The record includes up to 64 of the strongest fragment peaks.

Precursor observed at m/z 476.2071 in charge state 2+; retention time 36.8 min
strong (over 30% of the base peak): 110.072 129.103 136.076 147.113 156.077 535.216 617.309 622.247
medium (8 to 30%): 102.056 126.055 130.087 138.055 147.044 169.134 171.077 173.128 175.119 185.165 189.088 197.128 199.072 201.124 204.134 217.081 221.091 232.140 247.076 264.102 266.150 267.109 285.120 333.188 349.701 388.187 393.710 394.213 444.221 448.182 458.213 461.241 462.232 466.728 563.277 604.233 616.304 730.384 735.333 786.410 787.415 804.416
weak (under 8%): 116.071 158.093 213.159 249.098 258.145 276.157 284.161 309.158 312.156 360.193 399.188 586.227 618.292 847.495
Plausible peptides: {"ESLSSYEH": "confident, 99%"}
Mods: none
Calculated mass: 950.3981 Da
Explained intensity: 45%
Protein match: Titin (TTN, Q8WZ42)
Taxon: Homo sapiens
Peptide ends: one end was not made by the enzyme
Residues the ladder does not order: E1-S2
What each peak is: a1+ at 102.056; Imm-H at 110.072; Imm-Y at 136.076; y1+ at 156.077; internal SL-CO at 173.128; a2+ at 189.088; b2-H2O+ at 199.072; internal SL at 201.124; b2+ at 217.081; y2-H2O+ at 267.109; y2+ at 285.120; b3-H2O+ at 312.156; b4-H2O+ at 399.188; y3+ at 448.182; y4+ at 535.216; y5-H2O+ at 604.233; y5+ at 622.247; y6+ at 735.333

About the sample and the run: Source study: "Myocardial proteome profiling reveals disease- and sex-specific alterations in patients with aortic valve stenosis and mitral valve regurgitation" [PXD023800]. organism=Homo sapiens. Recorded for this sample: run type: pooled QC; method: Q Exactive HF-X, label-free data-dependent acquisition, unfractionated. Cleaved with trypsin. Fragmentation: HCD.